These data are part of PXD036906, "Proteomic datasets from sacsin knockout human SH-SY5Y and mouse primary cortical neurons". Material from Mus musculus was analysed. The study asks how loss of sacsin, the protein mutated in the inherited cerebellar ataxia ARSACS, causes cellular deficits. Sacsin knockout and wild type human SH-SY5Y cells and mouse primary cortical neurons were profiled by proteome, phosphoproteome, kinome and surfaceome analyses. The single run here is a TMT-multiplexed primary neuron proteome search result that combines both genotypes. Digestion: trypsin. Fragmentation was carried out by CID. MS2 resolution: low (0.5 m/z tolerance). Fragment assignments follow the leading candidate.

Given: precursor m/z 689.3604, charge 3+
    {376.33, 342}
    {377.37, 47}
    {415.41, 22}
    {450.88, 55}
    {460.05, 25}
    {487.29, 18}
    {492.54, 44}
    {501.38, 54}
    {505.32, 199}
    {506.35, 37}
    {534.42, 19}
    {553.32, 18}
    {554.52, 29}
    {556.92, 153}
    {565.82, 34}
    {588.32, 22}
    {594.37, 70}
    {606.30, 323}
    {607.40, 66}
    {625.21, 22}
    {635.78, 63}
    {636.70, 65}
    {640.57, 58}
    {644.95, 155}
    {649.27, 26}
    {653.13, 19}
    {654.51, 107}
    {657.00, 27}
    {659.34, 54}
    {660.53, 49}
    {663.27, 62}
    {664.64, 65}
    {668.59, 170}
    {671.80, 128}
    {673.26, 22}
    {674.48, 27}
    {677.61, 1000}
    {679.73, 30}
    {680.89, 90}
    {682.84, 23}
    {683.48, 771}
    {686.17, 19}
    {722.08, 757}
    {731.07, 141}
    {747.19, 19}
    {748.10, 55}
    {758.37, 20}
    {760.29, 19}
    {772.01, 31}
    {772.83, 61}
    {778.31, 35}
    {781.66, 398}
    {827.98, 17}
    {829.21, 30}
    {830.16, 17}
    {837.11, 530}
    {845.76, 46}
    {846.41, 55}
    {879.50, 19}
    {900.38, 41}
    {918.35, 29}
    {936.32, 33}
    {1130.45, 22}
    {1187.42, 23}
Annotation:
y1	376.33
y1 M+1	377.37
b8++	450.88
b9++	501.38
y2	505.32
y2 M+1	506.35
b10-H2O++	556.92
b10++	565.82
b11++	594.37
y3	606.30
y3 M+1	607.40
b12++	644.95
y4	677.61
p-H2O+++	683.48
b14-H2O++	722.08
b14++	731.07
b6	758.37
b15++	781.66
b16-H2O++	837.11
b8	900.38
b10	1130.45
Proposed peptide: (tmt)-EEGAAAAATEGTTATEK(tmt)
Probability: 99%
Precursor error: +0.6 ppm; Bond coverage: 10 of 16; Organism: Mus musculus